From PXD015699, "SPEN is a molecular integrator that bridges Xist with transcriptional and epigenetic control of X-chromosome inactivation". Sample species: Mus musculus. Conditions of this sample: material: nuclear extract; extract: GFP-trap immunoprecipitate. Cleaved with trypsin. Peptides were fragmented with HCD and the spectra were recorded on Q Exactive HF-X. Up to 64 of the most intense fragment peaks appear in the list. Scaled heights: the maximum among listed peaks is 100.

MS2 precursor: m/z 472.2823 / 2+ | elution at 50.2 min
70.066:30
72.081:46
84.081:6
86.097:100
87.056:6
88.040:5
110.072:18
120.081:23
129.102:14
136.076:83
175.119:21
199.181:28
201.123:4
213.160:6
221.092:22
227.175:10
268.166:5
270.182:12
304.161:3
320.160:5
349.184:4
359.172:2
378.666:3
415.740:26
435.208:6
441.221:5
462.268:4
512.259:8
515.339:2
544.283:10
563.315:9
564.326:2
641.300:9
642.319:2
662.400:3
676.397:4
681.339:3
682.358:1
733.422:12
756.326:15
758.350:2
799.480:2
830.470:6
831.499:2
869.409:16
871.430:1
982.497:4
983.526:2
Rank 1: IPGLTLSSR [near certain]
Elemental formula: C41H74N12O13
Calculated mass: 942.5498 Da
Precursor error: +0.2 ppm
Matched intensity: 36%
Backbone bonds with an ion: 7 of 8
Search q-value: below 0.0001
Protein: Bromodomain adjacent to zinc finger domain protein 2A (Baz2a, Q91YE5)
Position in protein: 832-840
Labelled peaks: y1 = 175.119; y3 = 349.184; y4 = 462.268; y5 = 563.315; y6 = 676.397; y7 = 733.422; y8 = 830.470; y8^2 = 415.740; b3 = 268.166; Imm-P = 70.066; Imm-L/I = 86.097
Apparently also in the isolation window: YGVIILDEAHER (3+), giving b2 = 221.092; y2 = 304.161; b3 = 320.160; y3 = 441.221; y4 = 512.259; y5 = 641.300; y6 = 756.326; y7 = 869.409; y8 = 982.497